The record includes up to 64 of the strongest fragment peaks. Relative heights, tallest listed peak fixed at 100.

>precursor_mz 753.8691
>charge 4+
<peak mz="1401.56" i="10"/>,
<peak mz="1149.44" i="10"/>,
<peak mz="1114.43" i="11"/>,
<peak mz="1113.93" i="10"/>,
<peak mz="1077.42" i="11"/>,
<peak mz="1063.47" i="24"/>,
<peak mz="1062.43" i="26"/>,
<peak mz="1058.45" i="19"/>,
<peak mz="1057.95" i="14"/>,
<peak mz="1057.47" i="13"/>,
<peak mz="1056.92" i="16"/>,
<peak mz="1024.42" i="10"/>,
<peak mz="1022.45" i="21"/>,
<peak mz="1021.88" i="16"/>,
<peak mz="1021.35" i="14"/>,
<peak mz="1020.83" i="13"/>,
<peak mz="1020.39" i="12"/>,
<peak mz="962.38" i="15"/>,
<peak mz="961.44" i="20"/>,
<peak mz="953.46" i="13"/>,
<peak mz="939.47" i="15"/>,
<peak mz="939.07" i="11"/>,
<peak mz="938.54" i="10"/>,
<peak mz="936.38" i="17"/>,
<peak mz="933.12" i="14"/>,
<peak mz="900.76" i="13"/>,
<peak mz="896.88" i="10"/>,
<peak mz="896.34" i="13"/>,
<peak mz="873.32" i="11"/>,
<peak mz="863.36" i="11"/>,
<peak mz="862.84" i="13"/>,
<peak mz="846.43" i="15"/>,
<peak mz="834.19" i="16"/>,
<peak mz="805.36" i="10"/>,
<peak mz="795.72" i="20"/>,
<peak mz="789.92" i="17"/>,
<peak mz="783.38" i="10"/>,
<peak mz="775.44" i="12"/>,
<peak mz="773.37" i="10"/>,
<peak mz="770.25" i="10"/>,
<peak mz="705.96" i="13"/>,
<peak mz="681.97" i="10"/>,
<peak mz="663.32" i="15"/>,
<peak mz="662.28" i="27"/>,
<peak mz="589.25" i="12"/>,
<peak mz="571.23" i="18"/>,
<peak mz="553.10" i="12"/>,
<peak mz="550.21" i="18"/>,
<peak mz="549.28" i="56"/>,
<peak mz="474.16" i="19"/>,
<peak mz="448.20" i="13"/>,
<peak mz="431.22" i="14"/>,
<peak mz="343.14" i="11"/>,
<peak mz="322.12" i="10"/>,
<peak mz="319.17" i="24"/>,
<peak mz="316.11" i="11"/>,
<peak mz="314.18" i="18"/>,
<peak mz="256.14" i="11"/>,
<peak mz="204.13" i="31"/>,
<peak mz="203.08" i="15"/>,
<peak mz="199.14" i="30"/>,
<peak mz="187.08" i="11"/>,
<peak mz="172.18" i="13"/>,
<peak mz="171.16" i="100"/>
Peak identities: 204.13 = y2 +GK, 319.17 = y3 +D, 448.20 = y4 +E, 549.28 = y5 +T, 662.28 = y6 +I, 775.44 = y7 +I, 846.43 = y8 +A, 961.44 = y9 +D, 1062.43 = y10 +T, 896.34 = y17++, 1021.35 = y19++ +HI, 1056.92 = y20++ +A, 795.72 = y23+++ +SAI, 900.76 = y26+++ +SLD, 939.07 = y27+++ +D, 199.14 = b2 +VV, 314.18 = b3 +D, 187.08 = y2-NH3, 431.22 = y4-NH3, 171.16 = a2, 550.21 = y5 13C, 663.32 = y6 13C, 962.38 = y9 13C
Matches:
* VVDSLDSAIAHINNYGSGHTDAIITEDGK (99%)
Modifications: none | Matched intensity: 50% | Bond coverage: 15 of 28 | From protein: Gamma-glutamyl phosphate reductase (proA, Q112S1) | Residues: 321-349 | Organism: Trichodesmium erythraeum | Precursor neutral mass: 3011.447 Da

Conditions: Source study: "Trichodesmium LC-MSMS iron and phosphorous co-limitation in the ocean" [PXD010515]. The sample was sourced from Trichodesmium erythraeum IMS101. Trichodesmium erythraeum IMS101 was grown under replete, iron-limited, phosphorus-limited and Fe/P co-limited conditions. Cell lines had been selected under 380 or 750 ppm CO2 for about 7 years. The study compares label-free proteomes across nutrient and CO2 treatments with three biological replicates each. Sample conditions: strain: IMS101. The peptides come from proteins digested with trypsin. Note that the instrument was Orbitrap Fusion. Fragments were measured at unit resolution, so match them within 0.5 m/z.